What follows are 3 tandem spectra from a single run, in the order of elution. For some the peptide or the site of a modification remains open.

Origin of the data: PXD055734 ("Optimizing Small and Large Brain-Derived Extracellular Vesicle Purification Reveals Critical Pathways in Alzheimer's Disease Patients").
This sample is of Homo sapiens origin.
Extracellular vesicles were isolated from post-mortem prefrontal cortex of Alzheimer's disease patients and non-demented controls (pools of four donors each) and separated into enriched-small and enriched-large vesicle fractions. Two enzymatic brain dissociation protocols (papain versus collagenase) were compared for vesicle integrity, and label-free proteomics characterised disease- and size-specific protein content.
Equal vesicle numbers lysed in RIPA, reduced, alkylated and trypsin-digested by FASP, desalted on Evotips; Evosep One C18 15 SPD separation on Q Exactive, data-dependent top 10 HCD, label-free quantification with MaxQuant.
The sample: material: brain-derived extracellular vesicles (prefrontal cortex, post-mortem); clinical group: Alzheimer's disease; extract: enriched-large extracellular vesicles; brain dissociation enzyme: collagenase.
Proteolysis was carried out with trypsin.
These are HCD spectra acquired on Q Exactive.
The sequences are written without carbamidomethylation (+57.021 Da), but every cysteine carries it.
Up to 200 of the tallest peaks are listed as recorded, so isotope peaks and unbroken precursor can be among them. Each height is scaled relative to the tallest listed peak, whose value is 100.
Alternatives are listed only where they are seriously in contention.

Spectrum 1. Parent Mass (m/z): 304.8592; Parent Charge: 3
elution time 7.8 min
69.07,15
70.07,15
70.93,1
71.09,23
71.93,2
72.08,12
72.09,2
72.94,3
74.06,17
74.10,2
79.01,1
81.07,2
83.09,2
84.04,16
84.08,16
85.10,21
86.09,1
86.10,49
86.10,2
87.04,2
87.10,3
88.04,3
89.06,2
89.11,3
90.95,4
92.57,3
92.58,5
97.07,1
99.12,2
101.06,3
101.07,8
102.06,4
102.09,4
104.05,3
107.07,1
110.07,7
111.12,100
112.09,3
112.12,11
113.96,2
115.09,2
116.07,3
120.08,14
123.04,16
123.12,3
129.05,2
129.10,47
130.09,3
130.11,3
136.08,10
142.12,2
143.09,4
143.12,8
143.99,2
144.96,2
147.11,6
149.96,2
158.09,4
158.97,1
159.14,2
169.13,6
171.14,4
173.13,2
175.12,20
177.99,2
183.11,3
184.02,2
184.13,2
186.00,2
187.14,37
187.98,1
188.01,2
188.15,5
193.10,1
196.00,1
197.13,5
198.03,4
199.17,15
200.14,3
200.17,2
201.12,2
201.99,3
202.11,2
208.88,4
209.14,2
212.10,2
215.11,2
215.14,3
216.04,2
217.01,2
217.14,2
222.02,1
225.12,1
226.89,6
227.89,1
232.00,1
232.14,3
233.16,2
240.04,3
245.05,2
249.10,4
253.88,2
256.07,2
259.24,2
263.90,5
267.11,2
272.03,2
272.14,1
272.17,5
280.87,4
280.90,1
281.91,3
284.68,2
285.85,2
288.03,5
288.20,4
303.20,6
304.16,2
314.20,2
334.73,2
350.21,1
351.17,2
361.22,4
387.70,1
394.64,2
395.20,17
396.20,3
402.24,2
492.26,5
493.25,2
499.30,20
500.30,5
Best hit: TLAKPNIR
Posterior probability: 80%
Other candidates: something unlisted (prob. 20%)
Precursor neutral mass: 911.556 Da
Annotated peaks:
y1	175.12
y2	288.20
y3	402.24
y4	499.30
y5^2+	314.20
b2	215.14
y1-NH3	158.09
b2-H2O	197.13
b7-NH3^2+	361.22
a1	74.06
a2	187.14
P immonium	70.07
K-NH3 immonium	84.08
L/I immonium	86.10
R-NH3 immonium	112.09
L/I immonium 13C	87.10
a2 13C	188.15
y4 13C	500.30

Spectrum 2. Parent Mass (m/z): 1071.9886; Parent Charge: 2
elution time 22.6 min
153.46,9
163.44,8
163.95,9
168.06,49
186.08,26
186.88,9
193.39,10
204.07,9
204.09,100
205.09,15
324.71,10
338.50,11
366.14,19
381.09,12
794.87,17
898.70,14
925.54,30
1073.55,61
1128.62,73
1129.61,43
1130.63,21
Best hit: CEDCGKAFSYNSSLLVHR
Posterior probability: 55%
Other candidates: something unlisted (prob. 45%)
Precursor neutral mass: 2141.963 Da
Annotated peaks:
y8	925.54

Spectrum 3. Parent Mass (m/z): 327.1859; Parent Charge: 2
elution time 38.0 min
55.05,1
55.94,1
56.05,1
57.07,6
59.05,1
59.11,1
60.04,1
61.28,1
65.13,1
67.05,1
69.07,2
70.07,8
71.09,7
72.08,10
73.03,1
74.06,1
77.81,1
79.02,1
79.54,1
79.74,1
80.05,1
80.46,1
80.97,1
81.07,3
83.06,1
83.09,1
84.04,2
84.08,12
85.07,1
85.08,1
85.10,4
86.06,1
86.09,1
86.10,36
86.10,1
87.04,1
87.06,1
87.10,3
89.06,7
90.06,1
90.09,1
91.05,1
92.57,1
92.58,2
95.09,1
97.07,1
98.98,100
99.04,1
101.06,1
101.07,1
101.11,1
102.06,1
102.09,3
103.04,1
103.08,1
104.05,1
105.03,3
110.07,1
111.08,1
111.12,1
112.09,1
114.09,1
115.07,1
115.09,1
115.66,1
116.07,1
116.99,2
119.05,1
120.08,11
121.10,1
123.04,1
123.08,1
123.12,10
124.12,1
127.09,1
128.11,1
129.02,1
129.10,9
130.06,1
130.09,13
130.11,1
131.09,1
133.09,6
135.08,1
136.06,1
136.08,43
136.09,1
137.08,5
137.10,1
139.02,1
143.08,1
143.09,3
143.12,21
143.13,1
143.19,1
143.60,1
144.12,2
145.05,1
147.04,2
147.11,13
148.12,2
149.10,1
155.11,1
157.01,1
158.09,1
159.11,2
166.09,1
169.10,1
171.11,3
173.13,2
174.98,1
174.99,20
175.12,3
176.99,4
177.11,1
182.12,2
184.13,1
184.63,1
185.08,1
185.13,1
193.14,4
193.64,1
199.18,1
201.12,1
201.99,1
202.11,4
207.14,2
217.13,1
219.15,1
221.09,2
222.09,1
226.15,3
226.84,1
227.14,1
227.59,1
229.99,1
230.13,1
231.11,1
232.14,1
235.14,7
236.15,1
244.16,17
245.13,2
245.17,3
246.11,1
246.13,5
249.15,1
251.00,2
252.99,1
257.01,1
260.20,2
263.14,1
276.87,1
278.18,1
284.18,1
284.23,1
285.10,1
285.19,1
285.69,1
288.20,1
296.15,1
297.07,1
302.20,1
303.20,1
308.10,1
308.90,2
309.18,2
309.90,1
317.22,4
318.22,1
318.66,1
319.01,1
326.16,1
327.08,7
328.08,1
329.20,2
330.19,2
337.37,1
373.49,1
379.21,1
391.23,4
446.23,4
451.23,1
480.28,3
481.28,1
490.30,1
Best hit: no peptide assigned
Precursor neutral mass: 652.357 Da